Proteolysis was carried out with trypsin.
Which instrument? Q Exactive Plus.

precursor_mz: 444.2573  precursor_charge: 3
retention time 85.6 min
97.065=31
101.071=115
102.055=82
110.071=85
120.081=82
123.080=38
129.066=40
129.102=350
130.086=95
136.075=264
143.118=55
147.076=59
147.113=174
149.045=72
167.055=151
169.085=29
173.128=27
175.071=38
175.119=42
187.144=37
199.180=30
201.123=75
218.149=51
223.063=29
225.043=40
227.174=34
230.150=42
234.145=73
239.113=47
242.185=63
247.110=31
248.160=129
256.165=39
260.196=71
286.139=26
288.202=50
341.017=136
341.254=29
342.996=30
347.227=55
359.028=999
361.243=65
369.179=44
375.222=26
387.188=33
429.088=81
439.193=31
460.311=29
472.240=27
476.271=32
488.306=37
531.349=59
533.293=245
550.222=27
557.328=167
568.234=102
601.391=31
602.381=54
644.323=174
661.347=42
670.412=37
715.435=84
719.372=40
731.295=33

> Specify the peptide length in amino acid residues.
A total of 12 residues.

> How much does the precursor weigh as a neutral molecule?
Taking the proton mass 1.00728 off the m/z and then multiplying by 3 gives 1329.750 Da.

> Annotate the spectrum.
147.113 -> y1 +K, 248.160 -> y2 +T, 361.243 -> y3 +L, 476.271 -> y4 +D, 533.293 -> y5 +G, 661.347 -> y6 +Q, 242.185 -> b2 +IK, 341.254 -> b3 +V, 557.328 -> b5 +TD, 670.412 -> b6 +L, 129.102 -> y1-H2O, 130.086 -> y1-NH3, 230.150 -> y2-H2O, 644.323 -> y6-NH3, 286.139 -> int GDL, 387.188 -> int GDLT, 101.071 -> Imm-Q

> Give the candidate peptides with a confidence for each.
* IKVTDLQGDLTK [very strong, 99%]

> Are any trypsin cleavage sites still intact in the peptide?
1 altogether: after K2.

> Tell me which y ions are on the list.
y1, y2, y3, y4, y5 and y6.

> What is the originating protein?
WD repeat-containing protein 47 (Wdr47, Q8CGF6), residues 867 to 878.

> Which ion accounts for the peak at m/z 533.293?
m/z 533.293 corresponds to y5, i.e. the last 5 residues (GDLTK), charge 1+.